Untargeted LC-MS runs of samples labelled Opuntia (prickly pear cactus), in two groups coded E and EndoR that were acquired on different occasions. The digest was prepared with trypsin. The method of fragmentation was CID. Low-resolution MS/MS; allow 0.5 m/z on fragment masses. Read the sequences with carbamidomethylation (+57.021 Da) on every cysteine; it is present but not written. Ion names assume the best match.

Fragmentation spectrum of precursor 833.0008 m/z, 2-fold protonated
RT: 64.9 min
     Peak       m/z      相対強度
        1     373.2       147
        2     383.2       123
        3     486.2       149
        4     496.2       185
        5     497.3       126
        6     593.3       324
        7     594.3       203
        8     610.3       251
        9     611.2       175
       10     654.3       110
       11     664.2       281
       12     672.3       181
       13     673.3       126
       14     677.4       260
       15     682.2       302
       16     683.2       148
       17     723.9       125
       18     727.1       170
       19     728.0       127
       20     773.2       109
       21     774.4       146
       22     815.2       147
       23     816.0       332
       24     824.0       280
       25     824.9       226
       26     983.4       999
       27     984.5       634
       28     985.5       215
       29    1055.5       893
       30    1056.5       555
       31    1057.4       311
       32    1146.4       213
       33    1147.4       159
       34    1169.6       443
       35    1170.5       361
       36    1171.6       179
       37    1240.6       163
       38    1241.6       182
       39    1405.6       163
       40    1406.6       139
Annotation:
y3	373.2
y4	486.2
b5	496.2
b6-NH3	593.3
b6	610.3
y6-H2O	654.3
y6	672.3
y13++	677.4
y14++	727.1
y7	773.2
y15-H2O++	774.4
p-H2O++	824.0
y10	1055.5
y10 M+1	1056.5
y11	1169.6
y11 M+1	1170.5
y12	1240.6
b14	1405.6
b14 M+1	1406.6
Assignment: VLVIANPANTN[Deamidated]ALILK 90%
Chemical formula: C76H133N19O22; Calculated monoisotopic mass: 1663.9873 Da; Matched intensity: 49%; Cleavages seen: 10 of 15; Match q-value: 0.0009